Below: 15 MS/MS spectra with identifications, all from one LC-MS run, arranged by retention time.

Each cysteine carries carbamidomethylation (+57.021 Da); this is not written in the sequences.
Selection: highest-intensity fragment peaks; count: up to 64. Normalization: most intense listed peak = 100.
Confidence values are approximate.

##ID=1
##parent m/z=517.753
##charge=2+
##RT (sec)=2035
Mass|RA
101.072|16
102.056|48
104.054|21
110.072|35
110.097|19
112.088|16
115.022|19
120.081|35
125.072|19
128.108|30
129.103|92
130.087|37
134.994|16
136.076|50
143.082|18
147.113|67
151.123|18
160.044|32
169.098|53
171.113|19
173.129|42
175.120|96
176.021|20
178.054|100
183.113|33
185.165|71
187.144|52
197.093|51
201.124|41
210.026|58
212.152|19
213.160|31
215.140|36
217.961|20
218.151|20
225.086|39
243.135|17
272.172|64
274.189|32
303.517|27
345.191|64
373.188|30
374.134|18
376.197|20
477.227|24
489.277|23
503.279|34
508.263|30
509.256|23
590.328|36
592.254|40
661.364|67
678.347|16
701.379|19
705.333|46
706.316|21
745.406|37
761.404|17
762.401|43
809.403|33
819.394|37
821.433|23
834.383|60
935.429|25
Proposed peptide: VTEIDNMGR (confidence 99%)
Explained intensity: 21%
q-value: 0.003
Annotation: y1 (175.12), y7 (834.38), imm E (102.06), y6 (705.33), a2 (173.13), b2 (201.12), y5 (592.25), b2-H2O (183.11), y8 (935.43), y4 (477.23), imm M (104.05), imm R-NH3 (112.09)

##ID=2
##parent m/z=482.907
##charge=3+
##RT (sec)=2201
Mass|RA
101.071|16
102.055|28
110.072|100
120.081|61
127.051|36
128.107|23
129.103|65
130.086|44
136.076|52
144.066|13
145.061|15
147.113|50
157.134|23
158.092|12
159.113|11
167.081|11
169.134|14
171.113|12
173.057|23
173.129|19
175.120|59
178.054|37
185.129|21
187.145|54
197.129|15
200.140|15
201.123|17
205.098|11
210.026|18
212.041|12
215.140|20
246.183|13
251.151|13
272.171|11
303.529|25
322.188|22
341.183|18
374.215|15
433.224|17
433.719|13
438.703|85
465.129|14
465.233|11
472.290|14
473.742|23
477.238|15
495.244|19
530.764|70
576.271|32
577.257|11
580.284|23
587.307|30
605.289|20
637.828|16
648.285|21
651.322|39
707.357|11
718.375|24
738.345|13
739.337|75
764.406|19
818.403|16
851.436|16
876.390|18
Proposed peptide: GDTIALHYSDAQR (confidence 99%)
Explained intensity: 39%
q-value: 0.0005
Annotation: imm H (110.07), y7++ (438.70), y6 (739.34), y9++ (530.76), y1 (175.12), imm Y (136.08), y5 (576.27), y10++ (587.31), b2 (173.06), ALH internal (322.19), y8++ (495.24), y7 (876.39), imm Q (101.07), y11++ (637.83), a2 (145.06), y3 (374.22), y1-NH3 (158.09)
Likely co-fragmented peptide: LSIAYQNR [z=2] - b2 (201.12), y4 (580.28), y5 (651.32), y6 (764.41), y7 (851.44)

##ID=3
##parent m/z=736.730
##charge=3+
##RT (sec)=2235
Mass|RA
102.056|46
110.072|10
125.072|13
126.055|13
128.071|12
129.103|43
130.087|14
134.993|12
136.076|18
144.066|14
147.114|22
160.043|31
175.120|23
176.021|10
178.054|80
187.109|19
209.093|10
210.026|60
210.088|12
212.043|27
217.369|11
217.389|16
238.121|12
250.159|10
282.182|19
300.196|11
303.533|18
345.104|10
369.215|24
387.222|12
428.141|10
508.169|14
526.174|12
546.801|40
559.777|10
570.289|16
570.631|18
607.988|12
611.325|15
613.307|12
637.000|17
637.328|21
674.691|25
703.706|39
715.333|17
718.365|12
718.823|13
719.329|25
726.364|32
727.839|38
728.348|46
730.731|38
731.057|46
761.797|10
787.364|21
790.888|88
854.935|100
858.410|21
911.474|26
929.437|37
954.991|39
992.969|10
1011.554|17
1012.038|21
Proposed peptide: VSLSIKETEEAPAQPERAPR (confidence 99%)
Explained intensity: 46%
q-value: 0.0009
Annotation: y15++ (854.94), y14++ (790.89), imm E (102.06), precursor-NH3+++ (731.06), y10++ (546.80), y17++ (954.99), y19+++ (703.71), precursor-H2O+++ (730.73), y13++ (726.36), y16++ (911.47), y18+++ (674.69), b4-H2O (369.22), y1 (175.12), y17+++ isotope (637.33), b3-H2O (282.18), b2 (187.11), y18++ (1011.55), y17+++ (637.00), y11++ (611.33), b4 (387.22), b3 (300.20), y4++ (250.16)

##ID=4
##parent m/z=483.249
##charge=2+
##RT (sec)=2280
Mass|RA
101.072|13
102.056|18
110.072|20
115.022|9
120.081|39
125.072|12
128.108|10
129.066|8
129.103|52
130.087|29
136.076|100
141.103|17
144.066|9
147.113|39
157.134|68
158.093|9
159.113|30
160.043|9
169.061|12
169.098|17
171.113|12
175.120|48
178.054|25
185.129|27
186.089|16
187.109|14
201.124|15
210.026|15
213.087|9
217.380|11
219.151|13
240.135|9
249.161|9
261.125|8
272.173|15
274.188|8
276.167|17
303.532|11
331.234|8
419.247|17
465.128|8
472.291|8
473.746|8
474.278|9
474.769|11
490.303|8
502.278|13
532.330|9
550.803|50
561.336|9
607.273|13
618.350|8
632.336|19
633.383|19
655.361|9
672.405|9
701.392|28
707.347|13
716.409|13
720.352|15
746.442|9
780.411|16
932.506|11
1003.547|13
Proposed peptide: GQM(ox)TILMR (confidence 90%)
Explained intensity: 14%
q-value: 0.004
Annotation: y1 (175.12), y5 (633.38), y3 (419.25), y6 (780.41), b2 (186.09), imm Q (101.07), b2-NH3 (169.06), a2 (158.09), y4 (532.33)

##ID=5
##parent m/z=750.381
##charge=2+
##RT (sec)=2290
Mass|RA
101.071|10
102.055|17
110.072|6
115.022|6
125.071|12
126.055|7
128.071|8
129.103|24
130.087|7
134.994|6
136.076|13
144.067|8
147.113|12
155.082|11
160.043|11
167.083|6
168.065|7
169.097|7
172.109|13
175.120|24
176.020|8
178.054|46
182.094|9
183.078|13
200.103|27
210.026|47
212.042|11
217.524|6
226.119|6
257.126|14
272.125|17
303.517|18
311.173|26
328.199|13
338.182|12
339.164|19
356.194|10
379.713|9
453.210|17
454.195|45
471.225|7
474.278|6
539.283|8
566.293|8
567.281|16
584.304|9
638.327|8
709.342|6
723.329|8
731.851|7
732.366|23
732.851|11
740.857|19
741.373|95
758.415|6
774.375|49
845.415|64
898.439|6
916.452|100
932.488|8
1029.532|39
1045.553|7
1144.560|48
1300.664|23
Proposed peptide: QAGVDIAAGNEAVER (confidence 99%)
Explained intensity: 63%
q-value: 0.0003
Annotation: y9 (916.45), precursor-H2O++ (741.37), y8 (845.42), y7 (774.38), y11 (1144.56), b5-NH3 (454.20), y10 (1029.53), b2 (200.10), y1 (175.12), y13 (1300.66), b4-NH3 (339.16), GVD internal (272.13), b5-H2O (453.21), imm E (102.06), b6-NH3 (567.28), b3 (257.13), a2 (172.11), a4 (328.20), b2-NH3 (183.08), b4-H2O (338.18), a1 (101.07), b4 (356.19), b2-H2O (182.09), b6 (584.30), b6-H2O (566.29), b7-NH3 (638.33), b5 (471.23), b8-NH3 (709.34), y9-H2O (898.44)

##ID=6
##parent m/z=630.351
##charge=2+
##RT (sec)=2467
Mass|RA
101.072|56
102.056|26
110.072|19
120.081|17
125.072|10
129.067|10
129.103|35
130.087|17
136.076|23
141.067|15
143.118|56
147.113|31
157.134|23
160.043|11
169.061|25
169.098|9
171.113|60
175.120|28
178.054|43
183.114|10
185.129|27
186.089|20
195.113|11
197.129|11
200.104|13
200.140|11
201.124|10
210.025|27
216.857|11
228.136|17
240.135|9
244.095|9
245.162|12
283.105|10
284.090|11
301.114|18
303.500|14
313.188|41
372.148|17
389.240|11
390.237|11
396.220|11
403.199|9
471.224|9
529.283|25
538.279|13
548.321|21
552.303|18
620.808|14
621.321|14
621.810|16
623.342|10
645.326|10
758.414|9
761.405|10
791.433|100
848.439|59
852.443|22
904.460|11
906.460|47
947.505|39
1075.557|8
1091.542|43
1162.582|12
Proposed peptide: LAQVSEEISGVK (confidence 99%)
Explained intensity: 31%
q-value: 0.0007
Annotation: y8 (848.44), imm Q (101.07), b3 (313.19), y9 (947.51), y1-H2O (129.10), y1 (147.11), b2 (185.13), imm E (102.06), y10-H2O++ (529.28), a2 (157.13), b8-H2O (852.44), y1-NH3 (130.09), y4 (390.24), y7 (761.41), y10 (1075.56)
Likely co-fragmented peptide: VAGQDPAAYIEK [z=2] - b2 (171.11), b3 (228.14), y3 (389.24), y4 (552.30), y5 (623.34), y7 (791.43), y8 (906.46), y10 (1091.54), y11 (1162.58)

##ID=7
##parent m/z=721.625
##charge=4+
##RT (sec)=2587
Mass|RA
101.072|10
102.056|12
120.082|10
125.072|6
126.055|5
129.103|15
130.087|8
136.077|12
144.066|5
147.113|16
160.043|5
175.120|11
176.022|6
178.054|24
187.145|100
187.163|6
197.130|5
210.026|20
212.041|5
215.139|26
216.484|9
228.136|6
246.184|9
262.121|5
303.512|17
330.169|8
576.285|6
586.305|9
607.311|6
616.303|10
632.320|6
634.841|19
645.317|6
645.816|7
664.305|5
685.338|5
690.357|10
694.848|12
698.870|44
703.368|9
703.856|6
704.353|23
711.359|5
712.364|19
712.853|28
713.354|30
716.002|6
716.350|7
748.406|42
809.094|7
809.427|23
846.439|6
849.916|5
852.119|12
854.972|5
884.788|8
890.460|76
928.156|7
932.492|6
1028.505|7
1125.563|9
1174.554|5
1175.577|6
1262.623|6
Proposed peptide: TLDEGQRVEFNVVQGNRGPQAENVVK (confidence 90%)
Explained intensity: 57%
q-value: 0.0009
Annotation: a2 (187.15), y24+++ (890.46), y13++ (698.87), y14++ (748.41), b2 (215.14), y12++ (634.84), y1 (147.11), y1-H2O (129.10), y23+++ (852.12), imm E (102.06), b12++ (694.85), imm Q (101.07), y13-NH3++ (690.36), imm F (120.08), y2 (246.18), y1-NH3 (130.09), b3 (330.17), b9 (1028.51), y25+++ (928.16), y22+++ (809.09), b11++ isotope (645.82), VQ internal (228.14), y16-NH3++ (846.44), b10 (1175.58), b11++ (645.32), FN internal (262.12), b2-H2O (197.13), y16++ (854.97)

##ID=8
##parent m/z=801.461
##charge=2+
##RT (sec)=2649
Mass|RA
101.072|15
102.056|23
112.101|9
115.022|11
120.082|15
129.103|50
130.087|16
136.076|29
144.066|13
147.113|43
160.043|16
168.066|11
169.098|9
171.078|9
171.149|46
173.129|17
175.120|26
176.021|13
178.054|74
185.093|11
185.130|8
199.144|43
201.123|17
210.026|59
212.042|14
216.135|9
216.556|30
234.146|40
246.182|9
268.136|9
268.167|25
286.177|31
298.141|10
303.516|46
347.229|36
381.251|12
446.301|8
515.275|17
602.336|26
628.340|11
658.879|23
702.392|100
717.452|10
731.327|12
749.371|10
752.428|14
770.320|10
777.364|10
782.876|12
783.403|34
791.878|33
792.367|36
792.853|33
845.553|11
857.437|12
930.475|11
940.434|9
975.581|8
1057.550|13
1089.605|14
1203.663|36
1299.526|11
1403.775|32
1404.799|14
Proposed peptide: VVSINDEKASLVLSK (confidence 99%)
Explained intensity: 46%
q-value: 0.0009
Annotation: y13++ (702.39), y1-H2O (129.10), a2 (171.15), y1 (147.11), b2 (199.14), y2 (234.15), y3 (347.23), y11 (1203.66), y13 (1403.78), b3 (286.18), y11++ (602.34), b3-H2O (268.17), imm E (102.06), y12++ (658.88), SI-CO internal (173.13), SI internal (201.12), y1-NH3 (130.09), b4-H2O (381.25), y8 (845.55), y7 (717.45), y2-H2O (216.14), y4 (446.30)

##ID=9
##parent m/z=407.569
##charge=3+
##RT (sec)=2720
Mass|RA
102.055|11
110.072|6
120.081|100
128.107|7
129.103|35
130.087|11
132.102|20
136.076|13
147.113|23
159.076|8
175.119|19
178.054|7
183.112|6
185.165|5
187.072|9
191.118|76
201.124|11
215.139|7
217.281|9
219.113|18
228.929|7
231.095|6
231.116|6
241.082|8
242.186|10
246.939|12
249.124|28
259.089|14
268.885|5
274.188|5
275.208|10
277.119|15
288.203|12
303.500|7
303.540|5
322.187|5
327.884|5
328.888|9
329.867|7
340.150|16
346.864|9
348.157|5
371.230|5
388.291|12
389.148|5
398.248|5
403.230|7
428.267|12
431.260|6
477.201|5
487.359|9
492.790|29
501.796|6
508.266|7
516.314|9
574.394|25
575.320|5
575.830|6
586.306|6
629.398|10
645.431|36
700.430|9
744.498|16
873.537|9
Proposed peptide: AFEEVASVLKK (confidence 99%)
Explained intensity: 61%
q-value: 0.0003
Annotation: imm F (120.08), a2 (191.12), y6 (645.43), y1-H2O (129.10), y9-H2O++ (492.79), FE-CO internal (249.12), y5 (574.39), y1 (147.11), b2 (219.11), y7 (744.50), FE internal (277.12), y8-H2O++ (428.27), y3 (388.29), y1-NH3 (130.09), imm E (102.06), LK internal (242.19), y2 (275.21), y4 (487.36), y8 (873.54), AS internal (159.08), y9++ (501.80), b4 (477.20), b3 (348.16), ASVL internal (371.23)

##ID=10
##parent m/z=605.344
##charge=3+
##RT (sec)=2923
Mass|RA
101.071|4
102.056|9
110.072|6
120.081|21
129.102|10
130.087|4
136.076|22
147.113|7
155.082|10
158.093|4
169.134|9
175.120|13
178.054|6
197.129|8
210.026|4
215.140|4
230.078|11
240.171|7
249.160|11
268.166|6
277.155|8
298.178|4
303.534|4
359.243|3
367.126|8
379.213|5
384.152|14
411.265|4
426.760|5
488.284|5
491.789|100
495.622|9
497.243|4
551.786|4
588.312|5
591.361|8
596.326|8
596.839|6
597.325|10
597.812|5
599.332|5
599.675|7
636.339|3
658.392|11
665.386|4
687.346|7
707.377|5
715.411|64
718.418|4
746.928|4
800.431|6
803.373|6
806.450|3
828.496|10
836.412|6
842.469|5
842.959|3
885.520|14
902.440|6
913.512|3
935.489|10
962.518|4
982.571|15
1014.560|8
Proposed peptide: LTDRPIRPLFPEGFR (confidence 90%)
Explained intensity: 19%
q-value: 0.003
Annotation: imm F (120.08), y1 (175.12), imm E (102.06), y12+++ (495.62), b2-H2O (197.13), precursor-NH3+++ (599.68), y13++ (800.43), b10-NH3++ (596.84), b7++ (426.76), precursor-H2O+++ (599.33), y3 (379.21), y14-NH3++ (842.47), b12++ (718.42), b2 (215.14), b13++ (746.93), y8 (962.52), y1-NH3 (158.09)

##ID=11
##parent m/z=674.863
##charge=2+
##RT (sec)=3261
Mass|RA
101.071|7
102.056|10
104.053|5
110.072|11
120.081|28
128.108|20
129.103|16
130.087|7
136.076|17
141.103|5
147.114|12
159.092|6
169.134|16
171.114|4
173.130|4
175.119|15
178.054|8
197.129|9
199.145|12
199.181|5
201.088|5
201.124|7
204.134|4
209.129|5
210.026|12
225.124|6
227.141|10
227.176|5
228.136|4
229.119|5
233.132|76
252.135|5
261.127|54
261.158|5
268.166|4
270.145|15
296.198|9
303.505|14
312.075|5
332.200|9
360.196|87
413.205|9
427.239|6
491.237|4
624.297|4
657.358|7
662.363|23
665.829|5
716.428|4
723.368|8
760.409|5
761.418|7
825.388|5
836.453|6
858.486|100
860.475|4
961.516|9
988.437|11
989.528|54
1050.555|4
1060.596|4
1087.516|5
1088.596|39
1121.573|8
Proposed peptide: M(ox)IVMPVPYNLR (confidence 99%)
Explained intensity: 57%
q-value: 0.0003
Annotation: y7 (858.49), b3 (360.20), a2 (233.13), b2 (261.13), y8 (989.53), y9 (1088.60), y5 (662.36), imm Y (136.08), y1 (175.12), b2-CH4SO (197.13), a3 (332.20), b3-CH4SO (296.20), b4-CH4SO (427.24), imm M (104.05), b4 (491.24), NL internal (228.14)

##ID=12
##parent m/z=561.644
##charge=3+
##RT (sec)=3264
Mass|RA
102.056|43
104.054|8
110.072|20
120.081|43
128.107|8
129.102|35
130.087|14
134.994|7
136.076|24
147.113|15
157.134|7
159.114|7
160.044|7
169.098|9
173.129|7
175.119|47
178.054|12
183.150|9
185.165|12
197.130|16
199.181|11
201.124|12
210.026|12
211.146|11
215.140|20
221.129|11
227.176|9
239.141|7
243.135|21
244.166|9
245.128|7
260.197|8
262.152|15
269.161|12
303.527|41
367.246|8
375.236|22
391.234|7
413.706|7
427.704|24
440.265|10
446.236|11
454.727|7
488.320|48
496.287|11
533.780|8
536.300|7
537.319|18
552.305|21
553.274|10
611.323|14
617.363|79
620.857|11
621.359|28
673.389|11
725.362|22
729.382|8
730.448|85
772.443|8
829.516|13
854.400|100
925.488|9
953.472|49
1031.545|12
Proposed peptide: RPLEDNEVIEILSR (confidence 99%)
Explained intensity: 56%
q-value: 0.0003
Annotation: b7 (854.40), y6 (730.45), y5 (617.36), b8 (953.47), y4 (488.32), y1 (175.12), imm E (102.06), b7++ (427.70), y3 (375.24), b6 (725.36), LE internal (243.14), LE-CO internal (215.14), y2 (262.15), y7 (829.52), LS internal (201.12), b4 (496.29), IL-CO internal (199.18), PL internal (211.15), PL-CO internal (183.15), IL internal (227.18), b9++ (533.78), b3 (367.25), LS-CO internal (173.13), y2-NH3 (245.13)

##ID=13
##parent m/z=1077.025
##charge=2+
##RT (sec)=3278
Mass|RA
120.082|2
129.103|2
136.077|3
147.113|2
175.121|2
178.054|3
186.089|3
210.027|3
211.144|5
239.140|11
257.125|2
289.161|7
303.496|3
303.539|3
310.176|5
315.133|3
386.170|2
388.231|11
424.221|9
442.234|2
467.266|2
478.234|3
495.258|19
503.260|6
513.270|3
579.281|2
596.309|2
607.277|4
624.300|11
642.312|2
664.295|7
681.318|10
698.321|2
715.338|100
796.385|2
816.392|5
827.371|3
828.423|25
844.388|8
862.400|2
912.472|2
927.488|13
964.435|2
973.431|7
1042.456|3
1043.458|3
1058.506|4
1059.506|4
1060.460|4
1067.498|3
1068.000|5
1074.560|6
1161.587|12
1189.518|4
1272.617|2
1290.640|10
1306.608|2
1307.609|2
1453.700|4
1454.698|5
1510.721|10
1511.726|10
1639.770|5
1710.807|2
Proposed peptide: VLATEEGYESFVIPDDVGGR (confidence 99%)
Explained intensity: 58%
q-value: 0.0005
Annotation: y7 (715.34), y8 (828.42), y9 (927.49), y11 (1161.59), y4 (388.23), y14 isotope (1511.73), y14 (1510.72), y12 (1290.64), y3 (289.16), y5 (503.26), y10 (1074.56), IP internal (211.14), y15 (1639.77), precursor-H2O++ (1068.00), y13 isotope (1454.70), y13 (1453.70), imm Y (136.08), b12-H2O (1307.61), y1 (175.12), y12-H2O (1272.62), y7-NH3 (698.32), imm F (120.08)

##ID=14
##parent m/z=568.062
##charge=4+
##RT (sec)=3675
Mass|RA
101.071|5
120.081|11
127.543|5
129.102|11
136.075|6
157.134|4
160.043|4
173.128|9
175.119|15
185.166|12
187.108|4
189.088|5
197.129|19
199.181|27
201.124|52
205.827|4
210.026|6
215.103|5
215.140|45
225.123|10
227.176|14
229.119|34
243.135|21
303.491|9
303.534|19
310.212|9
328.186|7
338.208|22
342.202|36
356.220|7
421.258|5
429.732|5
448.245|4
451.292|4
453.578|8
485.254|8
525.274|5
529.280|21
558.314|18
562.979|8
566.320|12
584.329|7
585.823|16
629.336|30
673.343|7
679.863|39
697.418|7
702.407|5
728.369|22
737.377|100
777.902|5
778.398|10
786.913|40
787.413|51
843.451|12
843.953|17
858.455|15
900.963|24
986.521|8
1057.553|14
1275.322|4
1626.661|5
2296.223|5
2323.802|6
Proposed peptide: ELLLDLVDTSLAQGKDHFVR (confidence 99%)
Explained intensity: 85%
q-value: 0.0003
Annotation: y13++ (737.38), SL internal (201.12), y14++ isotope (787.41), a2 (215.14), y14++ (786.91), y12++ (679.86), LLD internal (342.20), LD internal (229.12), y11++ (629.34), LL-CO internal (199.18), y16++ (900.96), b3-H2O (338.21), y13-H2O++ (728.37), b2 (243.14), y9++ (529.28), y4 (558.31), y15++ isotope (843.95), y10++ (585.82), y7 (858.46), y1 (175.12), LL internal (227.18), y9 (1057.55), y15++ (843.45), b5-H2O (566.32), imm F (120.08), y5+++ (225.12), y14-NH3++ (778.40), SL-CO internal (173.13), y12+++ (453.58), y8-NH3++ (485.25), y8 (986.52), DLV internal (328.19), b3 (356.22), b5 (584.33), b6 (697.42), y5 (673.34), y7++ (429.73), y3 (421.26), imm Q (101.07), VD internal (215.10), y14-H2O++ (777.90), TS internal (189.09), b4-H2O (451.29), VD-CO internal (187.11)

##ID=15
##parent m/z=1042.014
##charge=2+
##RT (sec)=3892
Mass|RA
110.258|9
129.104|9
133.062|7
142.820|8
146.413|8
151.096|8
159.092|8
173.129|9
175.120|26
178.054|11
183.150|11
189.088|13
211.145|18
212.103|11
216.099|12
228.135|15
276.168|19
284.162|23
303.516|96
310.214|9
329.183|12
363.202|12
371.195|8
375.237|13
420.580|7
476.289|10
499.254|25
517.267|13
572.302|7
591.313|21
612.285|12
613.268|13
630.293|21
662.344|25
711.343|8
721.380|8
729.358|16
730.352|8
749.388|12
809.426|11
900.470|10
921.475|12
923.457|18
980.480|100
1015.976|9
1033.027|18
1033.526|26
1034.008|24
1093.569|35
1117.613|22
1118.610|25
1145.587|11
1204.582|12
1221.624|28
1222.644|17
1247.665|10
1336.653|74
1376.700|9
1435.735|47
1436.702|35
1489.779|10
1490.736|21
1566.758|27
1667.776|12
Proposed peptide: STINTMVDQLGNFASEVTR (confidence 99%)
Explained intensity: 51%
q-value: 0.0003
Annotation: y9 (980.48), y12 (1336.65), y13 (1435.74), y10 (1093.57), y11 (1221.62), y14 (1566.76), y1 (175.12), y6 (662.34), b5-H2O (499.25), b3-H2O (284.16), y5 (591.31), b6-H2O (630.29), y2 (276.17), y8 (923.46), b7-H2O (729.36), IN internal (228.14), b5 (517.27), y3 (375.24), b2 (189.09), TIN internal (329.18), y11-NH3 (1204.58), NT internal (216.10), y7 (809.43), b7-NH3 (730.35)

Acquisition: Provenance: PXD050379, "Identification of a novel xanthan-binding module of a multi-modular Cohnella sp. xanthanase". Material from Cohnella sp. was analysed. Protease: trypsin. Precursors were fragmented using HCD; instrument: Q Exactive HF.